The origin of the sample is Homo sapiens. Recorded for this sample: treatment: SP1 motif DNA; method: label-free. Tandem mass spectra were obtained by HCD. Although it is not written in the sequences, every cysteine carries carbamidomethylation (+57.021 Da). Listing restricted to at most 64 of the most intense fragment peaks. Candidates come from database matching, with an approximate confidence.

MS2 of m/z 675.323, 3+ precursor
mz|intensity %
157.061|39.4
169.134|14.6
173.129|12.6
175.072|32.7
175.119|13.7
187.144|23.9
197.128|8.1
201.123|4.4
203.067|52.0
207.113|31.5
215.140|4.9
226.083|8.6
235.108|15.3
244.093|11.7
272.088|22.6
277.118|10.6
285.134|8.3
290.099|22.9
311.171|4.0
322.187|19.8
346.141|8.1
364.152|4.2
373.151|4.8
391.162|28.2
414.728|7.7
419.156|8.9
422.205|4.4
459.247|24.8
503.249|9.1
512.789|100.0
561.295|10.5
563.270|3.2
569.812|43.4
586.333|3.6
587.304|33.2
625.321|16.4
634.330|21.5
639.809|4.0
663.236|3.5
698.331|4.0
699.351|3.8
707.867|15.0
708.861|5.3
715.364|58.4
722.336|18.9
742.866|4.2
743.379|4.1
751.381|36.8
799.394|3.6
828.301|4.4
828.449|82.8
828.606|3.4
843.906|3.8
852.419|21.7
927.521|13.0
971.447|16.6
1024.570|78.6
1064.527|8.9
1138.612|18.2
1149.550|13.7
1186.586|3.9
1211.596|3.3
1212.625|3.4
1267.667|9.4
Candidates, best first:
#1 YR[Deamidated]SDSFENPVLQQHFR (confidence 70%)
#2 YRSDSFENPVLQQHFR picked at isotope +1 (confidence 20%)
From protein: X-ray repair cross-complementing protein 6 (XRCC6, P12956); Location: 473-488; Species: Homo sapiens; Observed mass: 2022.947 Da
Matched peaks (top candidate): 175.119 is y1, 322.187 is y2, 459.247 is y3, 587.304 is y4, 715.364 is y5, 828.449 is y6, 414.728 is y6^2, 927.521 is y7, 1024.570 is y8, 512.789 is y8^2, 1138.612 is y9, 569.812 is y9^2, 1267.667 is y10, 634.330 is y10^2, 707.867 is y11^2, 751.381 is y12^2, 852.419 is y14^2, 698.331 is y5-NH3, 561.295 is y9-NH3^2, 625.321 is y10-H2O^2, 699.351 is y11-NH3^2, 742.866 is y12-NH3^2, 843.906 is y14-NH3^2, 391.162 is b3-NH3, 169.134 is internal-PV-CO, 175.072 is internal-SD-CO, 197.128 is internal-PV, 203.067 is internal-SD, 207.113 is internal-SF-CO, 226.083 is internal-EN-H2O, 235.108 is internal-SF, 244.093 is internal-EN, 272.088 is internal-SDS-H2O, 277.118 is internal-FE, 285.134 is internal-HF, 290.099 is internal-SDS, 311.171 is internal-NPV, 346.141 is internal-SFE-H2O, 364.152 is internal-SFE